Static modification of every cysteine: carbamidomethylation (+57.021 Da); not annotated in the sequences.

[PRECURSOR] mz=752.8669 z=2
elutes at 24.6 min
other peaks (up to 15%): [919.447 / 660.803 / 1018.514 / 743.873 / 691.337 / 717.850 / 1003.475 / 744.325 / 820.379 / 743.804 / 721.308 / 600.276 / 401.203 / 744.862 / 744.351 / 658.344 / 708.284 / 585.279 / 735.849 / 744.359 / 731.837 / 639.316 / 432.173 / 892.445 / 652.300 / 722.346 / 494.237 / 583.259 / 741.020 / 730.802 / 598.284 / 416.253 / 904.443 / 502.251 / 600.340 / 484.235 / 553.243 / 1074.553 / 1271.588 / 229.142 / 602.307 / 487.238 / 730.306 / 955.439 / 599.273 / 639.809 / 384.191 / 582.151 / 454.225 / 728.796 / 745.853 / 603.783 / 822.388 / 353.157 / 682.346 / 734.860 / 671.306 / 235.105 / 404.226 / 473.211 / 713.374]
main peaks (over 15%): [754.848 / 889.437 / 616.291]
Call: ALN(deam)TTNPTGTEAWK
P(correct): 0.80
Not ruled out: none
Neutral mass: 1503.719 Da
Annotation:
y3 404.226
y6 691.337
y8 889.437
y9 1003.475
y12^2+ 660.803
b4 401.203
b5 502.251
b6 616.291
b5-H2O 484.235
b6-H2O 598.284
b10-NH3 955.439
precursor-NH3^2+ 744.351
int. N(deam)TTN 432.173

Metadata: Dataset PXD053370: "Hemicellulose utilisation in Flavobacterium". Sample origin: Flavobacterium sp. F52. The sample: material: whole cells; medium: minimal A medium with glucose. For digestion, trypsin was used. Measurements were performed with Orbitrap Fusion as the instrument.